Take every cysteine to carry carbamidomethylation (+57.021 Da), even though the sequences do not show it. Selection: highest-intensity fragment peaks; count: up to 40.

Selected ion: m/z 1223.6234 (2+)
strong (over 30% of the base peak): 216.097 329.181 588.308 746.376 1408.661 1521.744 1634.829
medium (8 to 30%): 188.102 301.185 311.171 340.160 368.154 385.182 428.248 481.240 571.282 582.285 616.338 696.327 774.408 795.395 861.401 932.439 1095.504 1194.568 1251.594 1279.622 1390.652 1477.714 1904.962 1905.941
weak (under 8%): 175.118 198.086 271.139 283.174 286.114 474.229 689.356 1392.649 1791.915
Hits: no peptide assigned
Neutral mass: 2445.232 Da

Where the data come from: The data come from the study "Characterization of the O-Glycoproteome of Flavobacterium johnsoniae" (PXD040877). Material from Flavobacterium johnsoniae UW101 was analysed. The sample: strain: UW101; material: soluble fraction; extract: SDS-PAGE gel bands, trypsin digest. The proteins were cleaved with trypsin. The spectra were recorded on Orbitrap Fusion Lumos.